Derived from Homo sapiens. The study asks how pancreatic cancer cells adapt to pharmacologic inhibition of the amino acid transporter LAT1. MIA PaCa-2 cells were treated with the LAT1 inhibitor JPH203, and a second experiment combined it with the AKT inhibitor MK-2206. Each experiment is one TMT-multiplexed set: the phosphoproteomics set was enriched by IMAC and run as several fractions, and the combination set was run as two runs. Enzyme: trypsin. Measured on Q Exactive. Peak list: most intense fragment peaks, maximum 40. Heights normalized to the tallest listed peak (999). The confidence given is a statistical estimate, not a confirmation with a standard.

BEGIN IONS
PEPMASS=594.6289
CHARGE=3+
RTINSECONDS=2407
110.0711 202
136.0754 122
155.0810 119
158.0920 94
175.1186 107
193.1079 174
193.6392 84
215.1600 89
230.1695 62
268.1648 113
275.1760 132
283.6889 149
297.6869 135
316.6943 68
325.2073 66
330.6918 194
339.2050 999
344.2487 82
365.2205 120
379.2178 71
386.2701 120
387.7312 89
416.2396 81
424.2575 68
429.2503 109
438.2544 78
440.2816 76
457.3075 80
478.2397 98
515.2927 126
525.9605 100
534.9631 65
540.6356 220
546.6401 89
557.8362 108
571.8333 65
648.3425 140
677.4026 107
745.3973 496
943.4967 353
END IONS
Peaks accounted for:
175.1186 → y1 +R
386.2701 → b1 +(tmt)-R
193.6392 → b1++
457.3075 → b2 +A
297.6869 → b3++ +H
158.0920 → y1-NH3
648.3425 → y6-CH4SO
745.3973 → y7-CH4SO
943.4967 → y9-CH4SO
440.2816 → b2-NH3
677.4026 → b4-H3PO4
339.2050 → b4-H3PO4++
387.7312 → b5-H3PO4++
438.2544 → b6-H3PO4++
478.2397 → b6-H2O++
515.2927 → b8-H3PO4++
571.8333 → b9-H3PO4++
155.0810 → internal-PG
268.1648 → internal-PGI
110.0711 → immonium H
136.0754 → immonium Y
230.1695 → intact tag
Suggested sequence: (tmt)-RAHT(ph)PTPGIYM(ox)GR
Conf.: 0.99
Modified residues: a TMT 6/10/11-plex tag on the N-terminus, phosphorylation on T4 and oxidation on M11
Elemental formula: C71[13C]4H122N22[15N]O23PS
Precursor mass error: +0.1 ppm
Matched intensity: 66%
Bonds covered: 4 of 12
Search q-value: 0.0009
From protein: Transformer-2 protein homolog alpha (TRA2A, Q13595)
Position in protein: 199-211
Species: Homo sapiens
Order taken from the database: T4-G12